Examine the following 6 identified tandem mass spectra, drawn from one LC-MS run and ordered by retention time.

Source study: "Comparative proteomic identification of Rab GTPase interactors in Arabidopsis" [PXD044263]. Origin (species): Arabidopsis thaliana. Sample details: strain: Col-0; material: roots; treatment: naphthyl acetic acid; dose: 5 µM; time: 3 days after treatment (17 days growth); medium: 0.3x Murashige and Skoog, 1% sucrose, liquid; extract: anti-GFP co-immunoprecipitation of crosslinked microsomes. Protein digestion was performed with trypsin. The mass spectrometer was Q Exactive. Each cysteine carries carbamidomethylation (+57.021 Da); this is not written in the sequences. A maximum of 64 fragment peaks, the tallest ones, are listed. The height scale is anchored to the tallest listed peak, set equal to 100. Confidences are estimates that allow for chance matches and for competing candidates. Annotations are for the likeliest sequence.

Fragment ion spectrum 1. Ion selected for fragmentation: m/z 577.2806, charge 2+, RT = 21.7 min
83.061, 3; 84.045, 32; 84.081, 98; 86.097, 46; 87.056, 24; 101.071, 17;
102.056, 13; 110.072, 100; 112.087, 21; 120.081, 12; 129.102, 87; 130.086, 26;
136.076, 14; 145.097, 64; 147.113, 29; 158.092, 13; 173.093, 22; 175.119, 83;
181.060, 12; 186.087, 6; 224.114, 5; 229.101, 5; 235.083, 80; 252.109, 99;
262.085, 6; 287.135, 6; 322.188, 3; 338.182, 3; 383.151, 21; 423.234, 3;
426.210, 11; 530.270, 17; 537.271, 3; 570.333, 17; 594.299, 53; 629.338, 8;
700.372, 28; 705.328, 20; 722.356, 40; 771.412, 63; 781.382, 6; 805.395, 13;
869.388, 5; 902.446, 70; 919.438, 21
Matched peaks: y1 175.119, y5 530.270, y6 629.338, y7 700.372, y8 771.412, y9 902.446, b2 252.109, b3 383.151, y1-NH3 158.092, y4-NH3 426.210, b2-NH3 235.083, a1 87.056, a2 224.114, imm(H) 110.072, imm(R-NH3) 112.087
Rank 1: NHMAAVSPNGR
Chance of being right: 0.99
Cleavages seen: 6 of 10 | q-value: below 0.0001

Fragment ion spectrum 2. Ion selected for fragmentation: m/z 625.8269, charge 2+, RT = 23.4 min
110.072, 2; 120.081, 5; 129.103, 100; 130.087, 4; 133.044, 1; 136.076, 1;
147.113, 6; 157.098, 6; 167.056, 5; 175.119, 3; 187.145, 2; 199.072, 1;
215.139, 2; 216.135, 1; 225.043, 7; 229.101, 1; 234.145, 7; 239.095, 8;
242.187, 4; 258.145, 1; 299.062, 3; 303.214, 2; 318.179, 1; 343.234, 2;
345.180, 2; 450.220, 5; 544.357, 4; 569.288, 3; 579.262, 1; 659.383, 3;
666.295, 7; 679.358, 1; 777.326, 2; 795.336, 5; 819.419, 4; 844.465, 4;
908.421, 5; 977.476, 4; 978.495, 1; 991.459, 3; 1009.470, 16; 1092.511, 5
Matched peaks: y1 147.113, y2 234.145, y4 450.220, y5 579.262, y6 666.295, y7 795.336, y8 908.421, y9 1009.470, y10²⁺ 569.288, b2 242.187, b3 343.234, y1-H2O 129.103, y1-NH3 130.087, y2-H2O 216.135, y3-H2O 345.180, y7-H2O 777.326, y9-H2O 991.459
Rank 1: IKTLESESESK
Chance of being right: 0.99
Cleavages seen: 9 of 10 | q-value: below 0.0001

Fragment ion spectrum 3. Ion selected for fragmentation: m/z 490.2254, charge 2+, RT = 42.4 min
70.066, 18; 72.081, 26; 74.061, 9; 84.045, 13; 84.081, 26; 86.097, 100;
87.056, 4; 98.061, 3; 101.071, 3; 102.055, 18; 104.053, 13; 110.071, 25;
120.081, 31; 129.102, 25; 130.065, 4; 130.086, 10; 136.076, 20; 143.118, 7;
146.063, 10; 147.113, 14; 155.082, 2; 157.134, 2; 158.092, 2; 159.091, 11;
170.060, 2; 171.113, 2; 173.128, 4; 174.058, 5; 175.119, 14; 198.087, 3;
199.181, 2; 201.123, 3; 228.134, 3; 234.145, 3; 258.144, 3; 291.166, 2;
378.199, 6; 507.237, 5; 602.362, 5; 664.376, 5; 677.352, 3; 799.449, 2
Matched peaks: y1 147.113, y2 234.145, y3 291.166, y4 378.199, y5 507.237, y7 677.352, b1 174.058, y1-H2O 129.102, y1-NH3 130.086, a1 146.063, imm(E-H2O) 84.045, imm(K-NH3) 84.081, imm(L/I) 86.097, imm(E) 102.055, imm(M) 104.053
Rank 1: [Acetyl]-MEGIESGSK
Chance of being right: 0.99
Cleavages seen: 7 of 8 | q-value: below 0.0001

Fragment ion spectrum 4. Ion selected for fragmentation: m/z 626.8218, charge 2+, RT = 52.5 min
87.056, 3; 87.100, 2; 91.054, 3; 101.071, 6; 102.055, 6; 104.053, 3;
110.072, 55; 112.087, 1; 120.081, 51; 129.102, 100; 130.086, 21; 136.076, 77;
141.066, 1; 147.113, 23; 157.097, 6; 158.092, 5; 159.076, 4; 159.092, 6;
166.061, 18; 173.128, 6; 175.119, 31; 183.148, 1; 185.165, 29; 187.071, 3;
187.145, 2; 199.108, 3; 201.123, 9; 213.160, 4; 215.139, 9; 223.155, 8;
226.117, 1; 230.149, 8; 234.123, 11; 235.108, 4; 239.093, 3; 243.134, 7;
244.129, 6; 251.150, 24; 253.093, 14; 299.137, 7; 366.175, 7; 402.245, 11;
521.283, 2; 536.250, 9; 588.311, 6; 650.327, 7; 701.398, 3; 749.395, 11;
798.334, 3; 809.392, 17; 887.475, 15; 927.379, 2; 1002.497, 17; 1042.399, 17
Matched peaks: y1 175.119, y3 402.245, y5 588.311, y6 701.398, y7 887.475, y8 1002.497, b2 251.150, b3 366.175, y1-NH3 158.092, a2 223.155, imm(N) 87.056, imm(H) 110.072, imm(R-NH3) 112.087, imm(W) 159.092
Rank 1: IHDWIADNLR
Chance of being right: 0.90
Cleavages seen: 6 of 9 | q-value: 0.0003

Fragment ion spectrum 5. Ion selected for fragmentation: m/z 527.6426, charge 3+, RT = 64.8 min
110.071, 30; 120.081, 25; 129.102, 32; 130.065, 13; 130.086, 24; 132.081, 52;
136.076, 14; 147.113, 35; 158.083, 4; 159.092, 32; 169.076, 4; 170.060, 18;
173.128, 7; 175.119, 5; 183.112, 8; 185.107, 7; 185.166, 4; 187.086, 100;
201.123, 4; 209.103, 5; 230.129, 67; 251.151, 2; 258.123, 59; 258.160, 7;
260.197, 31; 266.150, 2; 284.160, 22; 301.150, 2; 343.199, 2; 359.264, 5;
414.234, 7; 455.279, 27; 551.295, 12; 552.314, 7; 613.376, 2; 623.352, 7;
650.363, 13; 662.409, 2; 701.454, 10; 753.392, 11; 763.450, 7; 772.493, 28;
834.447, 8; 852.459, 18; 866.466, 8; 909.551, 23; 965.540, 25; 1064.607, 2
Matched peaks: y1 147.113, y2 260.197, y3 359.264, y6 701.454, y7 772.493, y8 909.551, y8²⁺ 455.279, y12²⁺ 662.409, b2 258.123, y1-H2O 129.102, y1-NH3 130.086, a2 230.129, internal VT-CO 173.128, internal VT-H2O 183.112, internal VT 201.123, internal HA 209.103, internal LH 251.151, internal ATQ 301.150, internal TQL 343.199, internal ATQL 414.234, imm(H) 110.071, imm(W) 159.092
Rank 1: AWVTTLHATQLVLK
Chance of being right: 0.98
Cleavages seen: 7 of 13 | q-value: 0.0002

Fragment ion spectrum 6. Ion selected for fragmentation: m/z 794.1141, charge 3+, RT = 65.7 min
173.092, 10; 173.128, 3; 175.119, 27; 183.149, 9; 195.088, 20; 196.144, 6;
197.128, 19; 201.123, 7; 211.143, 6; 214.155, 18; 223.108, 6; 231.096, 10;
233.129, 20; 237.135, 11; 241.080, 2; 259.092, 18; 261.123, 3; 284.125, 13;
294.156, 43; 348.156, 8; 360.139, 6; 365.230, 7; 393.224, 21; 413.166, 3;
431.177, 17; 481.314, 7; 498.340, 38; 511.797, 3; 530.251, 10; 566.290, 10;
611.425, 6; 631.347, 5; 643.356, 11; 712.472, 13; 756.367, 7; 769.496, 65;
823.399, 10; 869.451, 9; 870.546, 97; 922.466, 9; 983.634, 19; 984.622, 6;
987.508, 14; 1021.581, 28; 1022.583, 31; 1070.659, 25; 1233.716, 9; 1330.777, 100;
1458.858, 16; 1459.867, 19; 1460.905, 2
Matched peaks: y1 175.119, y4 498.340, y5 611.425, y6 712.472, y7 769.496, y8 870.546, y9 983.634, y10 1070.659, y11 1233.716, y12 1330.777, y13 1458.858, b2 173.092, b4 431.177, b5 530.251, b8 823.399, b9 922.466, y4-NH3 481.314, b3-H2O 284.125, b4-H2O 413.166, internal SI-CO 173.128, internal LP-CO 183.149, internal GH 195.088, internal SI 201.123, internal LP 211.143, internal TE 231.096, internal PY-CO 233.129, internal HV 237.135, internal EE-H2O 241.080, internal EE 259.092, internal PY 261.123, internal VGH 294.156, internal PYS 348.156, internal TEE 360.139, internal HVK 365.230, internal VVGH 393.224, y13 iso1 1459.867
Rank 1: ATEEVVGHVKPYSITGTLPLIR
Chance of being right: 0.99
Cleavages seen: 15 of 21 | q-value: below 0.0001